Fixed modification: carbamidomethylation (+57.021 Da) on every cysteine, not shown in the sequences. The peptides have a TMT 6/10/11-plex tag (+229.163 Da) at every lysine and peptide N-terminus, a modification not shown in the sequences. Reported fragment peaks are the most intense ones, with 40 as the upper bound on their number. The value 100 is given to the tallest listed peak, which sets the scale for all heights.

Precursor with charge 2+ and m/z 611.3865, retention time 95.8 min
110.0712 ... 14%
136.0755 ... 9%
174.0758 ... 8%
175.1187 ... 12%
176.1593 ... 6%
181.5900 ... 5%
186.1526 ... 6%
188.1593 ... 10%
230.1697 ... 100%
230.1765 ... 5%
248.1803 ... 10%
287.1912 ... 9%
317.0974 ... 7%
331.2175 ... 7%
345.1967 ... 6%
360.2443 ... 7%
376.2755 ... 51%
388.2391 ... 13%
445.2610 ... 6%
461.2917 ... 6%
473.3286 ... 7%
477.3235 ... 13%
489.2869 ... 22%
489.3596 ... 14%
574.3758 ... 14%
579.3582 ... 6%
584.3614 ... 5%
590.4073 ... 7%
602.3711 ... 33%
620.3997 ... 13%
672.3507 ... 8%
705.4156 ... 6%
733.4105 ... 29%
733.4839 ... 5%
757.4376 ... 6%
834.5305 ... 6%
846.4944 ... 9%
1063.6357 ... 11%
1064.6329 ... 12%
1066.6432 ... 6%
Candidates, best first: {"GTTLMIK": "confident, 99%"}
Chemical formula: C49[13C]8H102N10[15N]2O14S
Calculated monoisotopic mass: 1220.7568 Da
Explained intensity: 64%
Cleavages seen: 6 of 6
Protein: Trafficking protein particle complex subunit 5 (TRAPPC5, A0A4X1VNE1)
Species: Sus scrofa
Precursor neutral mass: 1220.758 Da
Order not fixed by the main ion series: none
Ion assignments:
- 376.2755: y1
- 489.3596: y2
- 620.3997: y3
- 733.4839: y4
- 834.5305: y5
- 287.1912: b1
- 388.2391: b2
- 489.2869: b3
- 602.3711: b4
- 733.4105: b5
- 846.4944: b6
- 584.3614: b4-H2O
- 360.2443: a2
- 461.2917: a3
- 574.3758: a4
- 705.4156: a5
- 230.1697: whole tag

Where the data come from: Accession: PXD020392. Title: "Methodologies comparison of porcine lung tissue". Origin (species): Sus scrofa domesticus. The study compares lung proteomes of control pigs and pigs that breathed hydrogen sulfide, using this as a test case for MS2, SPS-MS3 and real-time-search MS3 acquisition of TMT-labelled peptides. All conditions are pooled in one TMT 11-plex, so each run holds a mix of control and H2S samples and differs only in acquisition method. Experimental condition: material: lung tissue; tmt mix: control and hydrogen sulfide inhalation lung samples; fraction: fraction 4. Protease used: trypsin. Tandem mass spectra were obtained on Orbitrap Fusion Lumos by means of HCD fragmentation.